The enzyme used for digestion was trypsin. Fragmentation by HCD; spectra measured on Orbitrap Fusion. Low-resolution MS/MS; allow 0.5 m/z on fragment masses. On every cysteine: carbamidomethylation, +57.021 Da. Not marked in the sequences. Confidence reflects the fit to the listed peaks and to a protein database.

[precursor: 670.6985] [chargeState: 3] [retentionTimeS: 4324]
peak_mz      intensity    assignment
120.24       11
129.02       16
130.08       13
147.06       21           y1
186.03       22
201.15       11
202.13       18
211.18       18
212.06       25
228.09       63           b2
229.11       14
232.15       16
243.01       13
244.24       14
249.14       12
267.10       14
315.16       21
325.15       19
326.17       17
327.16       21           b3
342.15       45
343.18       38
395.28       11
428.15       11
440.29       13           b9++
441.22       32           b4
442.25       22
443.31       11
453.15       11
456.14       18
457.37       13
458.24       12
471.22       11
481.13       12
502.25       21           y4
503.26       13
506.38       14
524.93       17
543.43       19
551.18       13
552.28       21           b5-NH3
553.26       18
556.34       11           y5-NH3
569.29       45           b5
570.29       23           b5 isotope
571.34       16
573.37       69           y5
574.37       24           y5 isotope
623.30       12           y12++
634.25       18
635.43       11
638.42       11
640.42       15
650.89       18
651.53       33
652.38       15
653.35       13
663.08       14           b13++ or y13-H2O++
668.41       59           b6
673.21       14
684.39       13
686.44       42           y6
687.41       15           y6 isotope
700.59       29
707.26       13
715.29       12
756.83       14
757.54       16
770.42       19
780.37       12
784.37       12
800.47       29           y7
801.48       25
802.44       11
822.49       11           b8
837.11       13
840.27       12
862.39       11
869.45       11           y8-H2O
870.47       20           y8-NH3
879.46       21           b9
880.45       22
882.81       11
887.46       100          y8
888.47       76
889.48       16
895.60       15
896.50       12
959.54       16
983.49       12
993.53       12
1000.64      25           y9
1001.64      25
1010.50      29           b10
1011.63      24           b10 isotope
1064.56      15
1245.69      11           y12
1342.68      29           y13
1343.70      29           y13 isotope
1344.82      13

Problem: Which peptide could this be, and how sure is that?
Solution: VQVNQVPGGMISNLANQLK
Reliability: 0.99